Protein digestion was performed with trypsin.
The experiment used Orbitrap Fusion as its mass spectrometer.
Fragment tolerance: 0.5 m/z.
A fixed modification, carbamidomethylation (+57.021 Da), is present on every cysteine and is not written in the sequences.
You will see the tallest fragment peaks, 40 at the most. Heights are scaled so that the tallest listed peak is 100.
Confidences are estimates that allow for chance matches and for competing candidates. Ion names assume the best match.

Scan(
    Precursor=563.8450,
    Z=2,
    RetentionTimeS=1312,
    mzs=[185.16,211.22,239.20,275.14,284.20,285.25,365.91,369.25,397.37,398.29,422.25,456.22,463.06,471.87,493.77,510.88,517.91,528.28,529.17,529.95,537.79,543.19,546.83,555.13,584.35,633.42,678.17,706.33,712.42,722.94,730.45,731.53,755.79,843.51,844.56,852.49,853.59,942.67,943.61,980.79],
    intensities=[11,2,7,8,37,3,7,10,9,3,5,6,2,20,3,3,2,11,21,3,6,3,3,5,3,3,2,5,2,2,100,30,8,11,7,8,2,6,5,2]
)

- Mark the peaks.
  m/z 185.16: b2
m/z 275.14: y2
m/z 284.20: b3
m/z 365.91: y7(2+)
m/z 369.25: a4
m/z 397.37: b4
m/z 398.29: b4 13C
m/z 422.25: y8(2+)
m/z 471.87: y9(2+)
m/z 528.28: y10(2+)
m/z 633.42: y6
m/z 712.42: y7-18
m/z 730.45: y7
m/z 731.53: y7 13C
m/z 843.51: y8
m/z 844.56: y8 13C
m/z 852.49: b9
m/z 853.59: b9 13C
m/z 942.67: y9

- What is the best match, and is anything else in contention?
  ALVIPGSVDKK [confident, 99%]

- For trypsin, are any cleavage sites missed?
  Yes: after K10 (1 in all).

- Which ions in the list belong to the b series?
  b2, b3, b4 and b9.